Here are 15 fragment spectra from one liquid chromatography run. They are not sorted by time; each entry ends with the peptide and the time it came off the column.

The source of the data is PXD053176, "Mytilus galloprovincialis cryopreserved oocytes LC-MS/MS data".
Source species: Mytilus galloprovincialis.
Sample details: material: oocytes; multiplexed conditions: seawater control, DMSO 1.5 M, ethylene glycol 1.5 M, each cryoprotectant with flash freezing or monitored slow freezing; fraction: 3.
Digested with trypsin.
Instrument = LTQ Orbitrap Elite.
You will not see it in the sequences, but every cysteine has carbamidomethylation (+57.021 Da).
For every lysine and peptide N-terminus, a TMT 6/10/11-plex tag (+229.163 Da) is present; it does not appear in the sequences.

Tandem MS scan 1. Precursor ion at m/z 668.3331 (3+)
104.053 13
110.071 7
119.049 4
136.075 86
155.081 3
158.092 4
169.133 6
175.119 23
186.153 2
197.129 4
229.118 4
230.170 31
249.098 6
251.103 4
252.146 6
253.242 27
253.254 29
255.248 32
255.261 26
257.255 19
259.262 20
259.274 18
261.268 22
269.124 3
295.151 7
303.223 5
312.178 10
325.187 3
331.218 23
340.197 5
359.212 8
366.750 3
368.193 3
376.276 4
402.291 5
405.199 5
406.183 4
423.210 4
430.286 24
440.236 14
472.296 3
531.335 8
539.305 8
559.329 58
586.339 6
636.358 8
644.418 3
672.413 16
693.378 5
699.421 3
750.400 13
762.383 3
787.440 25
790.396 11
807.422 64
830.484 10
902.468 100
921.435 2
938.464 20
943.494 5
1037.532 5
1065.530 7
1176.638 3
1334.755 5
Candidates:
1) TVELDDYMGGGPVQHR - 0.99
Peak identities: 902.468 = b6, 136.075 = imm(Y), 807.422 = y8, 559.329 = b3, 230.170 = intact tag, 787.440 = b5, 430.286 = b2, 331.218 = b1, 175.119 = y1, 938.464 = y9, 672.413 = b4, 440.236 = y3, 104.053 = imm(M), 750.400 = y7, 790.396 = y8-NH3, 312.178 = y2, 539.305 = y4, 531.335 = a3, 636.358 = y5, 295.151 = y2-NH3, 110.071 = imm(H), 1065.530 = b7, 169.133 = int. PV-CO, 1037.532 = a7, 693.378 = y6, 402.291 = a2, 303.223 = a1, 229.118 = int. VE, 423.210 = y3-NH3, 197.129 = int. PV, 158.092 = y1-NH3, 269.124 = int. GGGP, 325.187 = int. PVQ, 644.418 = a4, 155.081 = int. GP, 921.435 = y9-NH3
Elution time: 105.4 minutes

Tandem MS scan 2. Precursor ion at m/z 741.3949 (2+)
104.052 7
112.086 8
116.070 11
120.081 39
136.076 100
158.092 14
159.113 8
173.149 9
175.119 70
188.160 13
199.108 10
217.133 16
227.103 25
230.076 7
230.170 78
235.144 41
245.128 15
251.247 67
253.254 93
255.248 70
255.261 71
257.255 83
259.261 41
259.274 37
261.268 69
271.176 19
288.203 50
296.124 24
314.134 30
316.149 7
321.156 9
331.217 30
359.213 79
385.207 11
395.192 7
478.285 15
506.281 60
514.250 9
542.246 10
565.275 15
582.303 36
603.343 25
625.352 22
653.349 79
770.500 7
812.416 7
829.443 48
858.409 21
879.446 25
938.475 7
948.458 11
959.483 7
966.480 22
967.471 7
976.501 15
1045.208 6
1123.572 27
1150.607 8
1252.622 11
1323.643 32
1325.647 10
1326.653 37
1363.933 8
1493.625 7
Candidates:
1) EFFPESVEIR - 0.99
Peak identities: 359.213 = b1, 653.349 = b3, 230.170 = intact tag, 175.119 = y1, 506.281 = b2, 288.203 = y2, 829.443 = y7, 120.081 = imm(F), 314.134 = int. PES, 331.217 = a1, 1123.572 = y9, 603.343 = y5, 879.446 = b5, 296.124 = int. PES-H2O, 966.480 = b6, 625.352 = a3, 271.176 = y2-NH3, 976.501 = y8, 478.285 = a2, 158.092 = y1-NH3, 948.458 = b6-H2O, 542.246 = int. PESVE, 112.086 = imm(R-NH3), 812.416 = y7-NH3, 938.475 = a6, 959.483 = y8-NH3, 316.149 = int. ESV
Elution time: 133.9 minutes

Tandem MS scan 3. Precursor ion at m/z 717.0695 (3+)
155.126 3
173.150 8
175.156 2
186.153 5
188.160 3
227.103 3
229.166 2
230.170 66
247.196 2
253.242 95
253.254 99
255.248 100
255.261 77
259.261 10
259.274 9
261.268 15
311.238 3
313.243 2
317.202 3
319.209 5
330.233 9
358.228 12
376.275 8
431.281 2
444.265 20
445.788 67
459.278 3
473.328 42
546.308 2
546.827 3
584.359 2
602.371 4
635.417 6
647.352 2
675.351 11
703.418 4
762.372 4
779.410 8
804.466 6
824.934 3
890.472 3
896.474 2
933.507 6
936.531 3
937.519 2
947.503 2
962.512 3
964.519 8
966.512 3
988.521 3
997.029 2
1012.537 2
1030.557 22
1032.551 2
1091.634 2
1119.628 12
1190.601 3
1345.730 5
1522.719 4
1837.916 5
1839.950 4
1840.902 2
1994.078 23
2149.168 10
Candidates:
1) QTSESKPETTEPK - 0.99
Peak identities: 230.170 = intact tag, 473.328 = y2, 1030.557 = y7, 358.228 = b1, 675.351 = b4, 330.233 = a1, 376.275 = y1, 804.466 = y5, 933.507 = y6, 1345.730 = b8, 703.418 = y4, 602.371 = y3, 459.278 = b2, 431.281 = a2, 584.359 = y3-H2O, 546.308 = b3, 647.352 = a4
Elution time: 59.5 minutes

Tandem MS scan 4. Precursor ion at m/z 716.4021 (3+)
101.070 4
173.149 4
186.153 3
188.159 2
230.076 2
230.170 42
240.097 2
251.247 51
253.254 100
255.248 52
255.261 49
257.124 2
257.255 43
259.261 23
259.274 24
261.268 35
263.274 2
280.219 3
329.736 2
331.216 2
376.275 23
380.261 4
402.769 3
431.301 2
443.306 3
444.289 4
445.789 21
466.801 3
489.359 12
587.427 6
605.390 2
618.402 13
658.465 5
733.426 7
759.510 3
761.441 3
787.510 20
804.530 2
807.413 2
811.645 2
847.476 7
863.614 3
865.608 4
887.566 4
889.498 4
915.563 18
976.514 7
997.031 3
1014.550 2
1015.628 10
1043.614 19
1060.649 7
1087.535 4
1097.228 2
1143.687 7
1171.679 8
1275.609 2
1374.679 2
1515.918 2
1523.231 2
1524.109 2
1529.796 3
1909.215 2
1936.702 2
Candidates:
1) KAEQQQENDELK - 0.99
Peak identities: 230.170 = intact tag, 376.275 = y1, 787.510 = b3, 1043.614 = b5, 915.563 = b4, 618.402 = y3, 489.359 = y2, 1015.628 = a5, 1171.679 = b6, 847.476 = y5, 976.514 = y6, 1143.687 = a6, 733.426 = y4, 587.427 = b1, 658.465 = b2, 101.070 = imm(Q), 887.566 = a4, 1087.535 = y7-NH3, 1529.796 = b9, 759.510 = a3, 329.736 = b2++
Elution time: 63.5 minutes

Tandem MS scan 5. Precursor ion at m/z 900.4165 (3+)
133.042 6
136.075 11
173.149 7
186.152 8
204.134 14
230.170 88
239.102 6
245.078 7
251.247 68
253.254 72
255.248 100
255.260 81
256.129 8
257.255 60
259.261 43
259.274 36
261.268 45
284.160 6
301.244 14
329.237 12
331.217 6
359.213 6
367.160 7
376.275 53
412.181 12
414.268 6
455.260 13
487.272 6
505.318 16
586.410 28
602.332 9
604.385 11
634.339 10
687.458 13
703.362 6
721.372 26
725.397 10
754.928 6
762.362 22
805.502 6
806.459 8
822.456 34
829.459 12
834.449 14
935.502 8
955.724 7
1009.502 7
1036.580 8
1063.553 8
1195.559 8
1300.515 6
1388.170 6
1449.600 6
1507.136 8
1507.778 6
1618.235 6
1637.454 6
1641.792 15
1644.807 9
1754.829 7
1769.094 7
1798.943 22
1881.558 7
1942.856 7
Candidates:
1) EGAFSITQCESYCDPGYEK - 0.99
Peak identities: 230.170 = intact tag, 376.275 = y1, 822.456 = y5, 721.372 = b5, 505.318 = y2, 834.449 = b6, 136.075 = imm(Y), 725.397 = y4, 634.339 = b4, 806.459 = a6, 935.502 = b7, 1063.553 = b8, 359.213 = b1, 703.362 = b5-H2O, 487.272 = b3, 331.217 = a1, 133.042 = imm(C(cam))
Elution time: 125.3 minutes

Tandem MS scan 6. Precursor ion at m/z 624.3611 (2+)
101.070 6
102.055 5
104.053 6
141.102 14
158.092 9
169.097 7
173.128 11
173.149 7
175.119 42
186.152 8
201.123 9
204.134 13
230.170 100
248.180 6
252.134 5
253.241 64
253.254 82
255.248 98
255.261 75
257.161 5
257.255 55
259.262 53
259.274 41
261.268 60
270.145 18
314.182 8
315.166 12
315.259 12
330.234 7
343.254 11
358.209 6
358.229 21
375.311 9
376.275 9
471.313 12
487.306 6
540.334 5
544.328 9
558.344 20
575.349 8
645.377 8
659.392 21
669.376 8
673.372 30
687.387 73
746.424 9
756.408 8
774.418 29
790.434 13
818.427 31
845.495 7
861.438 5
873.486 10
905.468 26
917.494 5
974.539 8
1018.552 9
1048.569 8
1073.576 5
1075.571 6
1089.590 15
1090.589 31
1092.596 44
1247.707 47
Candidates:
1) IGSGETVTVR - 0.99
Peak identities: 230.170 = intact tag, 1247.707 = parent, 175.119 = y1, 673.372 = b5, 774.418 = b6, 905.468 = y9, 315.259 = a1, 343.254 = b1, 873.486 = b7, 544.328 = b4, 746.424 = a6, 158.092 = y1-NH3, 645.377 = a5, 974.539 = b8, 575.349 = y5, 756.408 = b6-H2O, 845.495 = a7, 487.306 = b3, 358.209 = y3-NH3, 257.161 = y2-NH3, 102.055 = imm(E)
Elution time: 76.5 minutes

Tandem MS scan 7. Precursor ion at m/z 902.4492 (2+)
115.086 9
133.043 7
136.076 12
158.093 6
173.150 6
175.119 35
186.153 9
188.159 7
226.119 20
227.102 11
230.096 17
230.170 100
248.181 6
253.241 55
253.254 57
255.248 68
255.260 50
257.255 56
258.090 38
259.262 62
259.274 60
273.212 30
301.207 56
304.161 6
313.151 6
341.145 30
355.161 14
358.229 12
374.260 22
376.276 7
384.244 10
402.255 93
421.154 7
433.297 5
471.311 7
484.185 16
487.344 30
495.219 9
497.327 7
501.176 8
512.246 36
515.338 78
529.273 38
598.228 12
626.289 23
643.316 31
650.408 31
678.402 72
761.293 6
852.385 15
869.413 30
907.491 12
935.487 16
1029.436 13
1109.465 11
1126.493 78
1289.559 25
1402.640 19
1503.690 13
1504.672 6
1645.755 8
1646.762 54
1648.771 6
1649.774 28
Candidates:
1) ATLYPCPENPQER - 0.99
Peak identities: 230.170 = intact tag, 402.255 = b2, 515.338 = b3, 1126.493 = y9, 678.402 = b4, 301.207 = b1, 258.090 = int. PC, 529.273 = y4, 512.246 = y4-NH3, 175.119 = y1, 643.316 = y5, 650.408 = a4, 487.344 = a3, 869.413 = y7, 273.212 = a1, 341.145 = int. PEN, 1289.559 = y10, 626.289 = y5-NH3, 374.260 = a2, 226.119 = int. PQ, 1402.640 = y11, 230.096 = int. PC-CO, 484.185 = int. PCPE, 935.487 = b6, 852.385 = y7-NH3, 355.161 = int. PQE, 1503.690 = y12, 1029.436 = y8, 136.076 = imm(Y), 907.491 = a6, 598.228 = int. PCPEN, 227.102 = int. PE, 1109.465 = y9-NH3, 384.244 = b2-H2O, 501.176 = int. CPEN, 497.327 = b3-H2O, 421.154 = int. YPC, 133.043 = imm(C(cam)), 304.161 = y2, 158.093 = y1-NH3
Elution time: 89.2 minutes

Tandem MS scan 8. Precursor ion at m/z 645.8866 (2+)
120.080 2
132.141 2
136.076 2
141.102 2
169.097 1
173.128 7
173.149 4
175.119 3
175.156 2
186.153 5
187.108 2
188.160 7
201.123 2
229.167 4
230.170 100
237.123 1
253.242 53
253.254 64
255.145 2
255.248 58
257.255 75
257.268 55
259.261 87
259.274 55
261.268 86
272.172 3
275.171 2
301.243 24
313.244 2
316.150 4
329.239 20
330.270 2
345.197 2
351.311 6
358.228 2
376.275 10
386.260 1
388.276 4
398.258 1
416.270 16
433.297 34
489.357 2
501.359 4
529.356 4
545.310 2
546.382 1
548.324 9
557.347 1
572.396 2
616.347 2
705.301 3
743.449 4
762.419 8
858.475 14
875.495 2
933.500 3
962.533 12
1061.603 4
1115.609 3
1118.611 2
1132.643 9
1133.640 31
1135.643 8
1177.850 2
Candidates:
1) VSLDVDGK - 0.99
Peak identities: 230.170 = intact tag, 433.297 = y2, 301.243 = a1, 329.239 = b1, 416.270 = b2, 858.475 = b6, 962.533 = y7, 376.275 = y1, 548.324 = y3, 762.419 = y5, 743.449 = b5, 501.359 = a3, 388.276 = a2, 529.356 = b3, 875.495 = y6, 398.258 = b2-H2O
Elution time: 103.4 minutes

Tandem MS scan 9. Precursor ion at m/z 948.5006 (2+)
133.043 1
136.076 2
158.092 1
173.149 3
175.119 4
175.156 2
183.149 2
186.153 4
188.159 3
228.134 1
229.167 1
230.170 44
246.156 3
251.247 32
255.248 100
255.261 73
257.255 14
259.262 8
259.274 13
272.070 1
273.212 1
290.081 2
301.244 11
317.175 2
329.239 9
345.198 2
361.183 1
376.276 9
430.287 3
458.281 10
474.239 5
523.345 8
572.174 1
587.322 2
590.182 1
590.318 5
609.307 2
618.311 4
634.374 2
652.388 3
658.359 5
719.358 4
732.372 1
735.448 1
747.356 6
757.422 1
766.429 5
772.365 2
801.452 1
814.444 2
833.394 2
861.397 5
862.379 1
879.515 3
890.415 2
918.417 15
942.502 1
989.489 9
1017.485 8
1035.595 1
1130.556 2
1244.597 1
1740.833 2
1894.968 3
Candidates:
1) VECENGVLNEFK - 0.99
Peak identities: 230.170 = intact tag, 918.417 = b6, 301.244 = a1, 458.281 = b2, 376.276 = y1, 989.489 = a7, 329.239 = b1, 1017.485 = b7, 523.345 = y2, 747.356 = b4, 590.318 = a3, 766.429 = y4, 861.397 = b5, 618.311 = b3, 719.358 = a4, 652.388 = y3, 430.287 = a2, 879.515 = y5, 634.374 = y3-H2O, 1035.595 = y7, 133.043 = imm(C(cam))
Elution time: 124.2 minutes

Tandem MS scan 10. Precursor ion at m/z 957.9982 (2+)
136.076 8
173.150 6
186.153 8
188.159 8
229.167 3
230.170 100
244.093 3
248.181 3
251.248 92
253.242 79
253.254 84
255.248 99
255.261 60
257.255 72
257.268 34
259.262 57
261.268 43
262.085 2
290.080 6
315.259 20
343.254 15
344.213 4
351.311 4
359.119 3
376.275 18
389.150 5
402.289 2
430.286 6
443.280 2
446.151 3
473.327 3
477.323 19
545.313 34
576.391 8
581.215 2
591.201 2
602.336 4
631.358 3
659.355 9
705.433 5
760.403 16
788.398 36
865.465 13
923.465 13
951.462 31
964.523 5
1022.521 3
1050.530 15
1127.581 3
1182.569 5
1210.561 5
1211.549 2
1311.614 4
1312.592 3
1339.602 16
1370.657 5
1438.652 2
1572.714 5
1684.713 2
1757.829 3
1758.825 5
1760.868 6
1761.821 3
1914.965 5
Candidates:
1) LSDGGEYVCEVTK - 0.99
Peak identities: 230.170 = intact tag, 788.398 = b6, 545.313 = b3, 951.462 = b7, 315.259 = a1, 477.323 = y2, 376.275 = y1, 760.403 = a6, 1339.602 = b10, 343.254 = b1, 1050.530 = b8, 923.465 = a7, 865.465 = y5, 659.355 = b5, 136.076 = imm(Y), 576.391 = y3, 430.286 = b2, 1210.561 = b9, 705.433 = y4, 389.150 = int. VCE, 1182.569 = a9, 1311.614 = a10, 602.336 = b4, 244.093 = int. GGE, 631.358 = a5, 359.119 = int. DGGE, 402.289 = a2
Elution time: 113.7 minutes

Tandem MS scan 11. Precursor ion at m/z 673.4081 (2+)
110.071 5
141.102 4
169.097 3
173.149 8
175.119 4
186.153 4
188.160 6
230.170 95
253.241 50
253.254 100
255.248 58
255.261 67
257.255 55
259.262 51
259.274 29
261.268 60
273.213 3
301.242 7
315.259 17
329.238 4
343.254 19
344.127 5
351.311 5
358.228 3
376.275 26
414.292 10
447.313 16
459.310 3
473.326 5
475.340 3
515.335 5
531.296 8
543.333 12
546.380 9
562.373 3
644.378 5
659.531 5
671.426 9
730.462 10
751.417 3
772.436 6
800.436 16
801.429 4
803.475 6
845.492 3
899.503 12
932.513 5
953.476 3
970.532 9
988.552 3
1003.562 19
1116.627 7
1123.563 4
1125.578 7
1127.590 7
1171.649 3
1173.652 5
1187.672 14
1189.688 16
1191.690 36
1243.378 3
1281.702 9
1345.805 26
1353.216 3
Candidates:
1) IAEEQVAK - 0.99
Peak identities: 230.170 = intact tag, 376.275 = y1, 1345.805 = parent, 343.254 = b1, 1003.562 = y7, 315.259 = a1, 447.313 = y2, 800.436 = b5, 543.333 = b3, 899.503 = b6, 414.292 = b2, 546.380 = y3, 970.532 = b7, 772.436 = a5, 803.475 = y5, 515.335 = a3
Elution time: 80.8 minutes

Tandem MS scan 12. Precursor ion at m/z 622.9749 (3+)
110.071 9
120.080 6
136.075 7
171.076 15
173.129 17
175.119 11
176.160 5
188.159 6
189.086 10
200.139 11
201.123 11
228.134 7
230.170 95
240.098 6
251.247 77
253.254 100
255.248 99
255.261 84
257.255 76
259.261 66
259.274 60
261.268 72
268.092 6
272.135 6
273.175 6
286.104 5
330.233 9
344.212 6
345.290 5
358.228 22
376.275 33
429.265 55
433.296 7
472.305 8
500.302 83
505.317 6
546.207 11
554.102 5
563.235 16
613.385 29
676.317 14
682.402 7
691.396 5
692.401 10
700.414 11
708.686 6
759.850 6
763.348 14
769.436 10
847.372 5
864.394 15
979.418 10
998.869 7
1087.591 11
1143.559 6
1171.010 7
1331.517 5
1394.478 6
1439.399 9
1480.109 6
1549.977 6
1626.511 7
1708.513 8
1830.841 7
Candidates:
1) QAAISSTDTSLNCNR - 0.99
Peak identities: 230.170 = intact tag, 500.302 = b3, 429.265 = b2, 613.385 = b4, 358.228 = b1, 563.235 = y4, 864.394 = y7, 763.348 = y6, 676.317 = y5, 175.119 = y1, 546.207 = y4-NH3, 700.414 = b5, 979.418 = y8, 769.436 = b6-H2O, 330.233 = a1, 472.305 = a3, 682.402 = b5-H2O, 272.135 = y2-NH3, 847.372 = y7-NH3
Elution time: 74.0 minutes

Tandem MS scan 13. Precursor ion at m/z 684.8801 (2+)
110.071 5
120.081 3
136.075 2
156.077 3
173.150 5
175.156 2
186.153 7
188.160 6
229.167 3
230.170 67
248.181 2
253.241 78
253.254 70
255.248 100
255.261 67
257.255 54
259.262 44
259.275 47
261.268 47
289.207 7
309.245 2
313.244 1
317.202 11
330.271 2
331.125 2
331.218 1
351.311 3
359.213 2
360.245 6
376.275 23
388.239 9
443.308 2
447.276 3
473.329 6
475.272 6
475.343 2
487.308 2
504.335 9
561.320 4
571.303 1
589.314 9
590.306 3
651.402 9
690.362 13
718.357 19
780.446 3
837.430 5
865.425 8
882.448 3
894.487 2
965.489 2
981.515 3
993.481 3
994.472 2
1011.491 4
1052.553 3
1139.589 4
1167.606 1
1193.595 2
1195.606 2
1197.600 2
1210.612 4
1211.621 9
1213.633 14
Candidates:
1) SASNEFQK - 0.99
Peak identities: 230.170 = intact tag, 376.275 = y1, 718.357 = b5, 690.362 = a5, 317.202 = b1, 651.402 = y3, 388.239 = b2, 589.314 = b4, 504.335 = y2, 865.425 = b6, 289.207 = a1, 475.272 = b3, 360.245 = a2, 837.430 = a6, 561.320 = a4, 981.515 = y6, 993.481 = b7, 120.081 = imm(F), 780.446 = y4, 1052.553 = y7, 447.276 = a3, 894.487 = y5, 487.308 = y2-NH3, 965.489 = a7, 571.303 = b4-H2O
Elution time: 70.7 minutes

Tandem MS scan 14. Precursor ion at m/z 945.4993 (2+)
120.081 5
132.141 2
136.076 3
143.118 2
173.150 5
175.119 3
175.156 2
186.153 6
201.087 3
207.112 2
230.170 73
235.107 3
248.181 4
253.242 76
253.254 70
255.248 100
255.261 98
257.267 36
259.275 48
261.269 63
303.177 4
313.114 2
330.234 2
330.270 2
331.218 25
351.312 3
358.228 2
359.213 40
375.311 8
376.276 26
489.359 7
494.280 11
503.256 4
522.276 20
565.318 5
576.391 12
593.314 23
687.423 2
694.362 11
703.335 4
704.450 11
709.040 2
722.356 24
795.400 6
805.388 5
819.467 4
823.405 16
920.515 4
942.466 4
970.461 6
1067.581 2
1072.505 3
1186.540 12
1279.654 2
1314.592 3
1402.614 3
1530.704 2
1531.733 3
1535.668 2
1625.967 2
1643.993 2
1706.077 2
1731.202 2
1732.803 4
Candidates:
1) EYAETFTDQSIK - 0.99
Peak identities: 230.170 = intact tag, 359.213 = b1, 376.276 = y1, 331.218 = a1, 722.356 = b4, 593.314 = b3, 522.276 = b2, 823.405 = b5, 576.391 = y3, 1186.540 = b8, 704.450 = y4, 694.362 = a4, 494.280 = a2, 489.359 = y2, 970.461 = b6, 565.318 = a3, 120.081 = imm(F), 805.388 = b5-H2O, 920.515 = y6, 819.467 = y5, 136.076 = imm(Y), 1314.592 = b9, 687.423 = y4-NH3, 1067.581 = y7
Elution time: 113.4 minutes

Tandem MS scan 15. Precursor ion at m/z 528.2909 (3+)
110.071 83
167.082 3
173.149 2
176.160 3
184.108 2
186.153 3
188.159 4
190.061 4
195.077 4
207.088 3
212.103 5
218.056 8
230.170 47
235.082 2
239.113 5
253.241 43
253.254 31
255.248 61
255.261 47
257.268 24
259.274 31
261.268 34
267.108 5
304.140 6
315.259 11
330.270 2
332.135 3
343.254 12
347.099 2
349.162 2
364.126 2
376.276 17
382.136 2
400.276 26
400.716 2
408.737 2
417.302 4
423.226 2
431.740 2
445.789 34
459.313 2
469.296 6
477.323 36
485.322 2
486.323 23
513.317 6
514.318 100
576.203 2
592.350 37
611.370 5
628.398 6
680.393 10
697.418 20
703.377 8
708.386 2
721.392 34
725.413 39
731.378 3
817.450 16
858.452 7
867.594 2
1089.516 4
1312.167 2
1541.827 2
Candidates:
1) IGNPNHEDTK - 0.99
Peak identities: 514.318 = b3, 110.071 = imm(H), 230.170 = intact tag, 725.413 = b5, 592.350 = y3, 477.323 = y2, 721.392 = y4, 400.276 = b2, 486.323 = a3, 697.418 = a5, 376.276 = y1, 343.254 = b1, 315.259 = a1, 703.377 = y4-H2O, 858.452 = y5, 611.370 = b4, 267.108 = int. HE, 239.113 = int. HE-CO, 212.103 = int. NP, 1089.516 = b8-NH3, 431.740 = b6++, 364.126 = int. HED-H2O, 459.313 = y2-H2O, 708.386 = b5-NH3, 349.162 = int. PNH, 382.136 = int. HED, 184.108 = int. NP-CO, 423.226 = b6-NH3++
Elution time: 52.8 minutes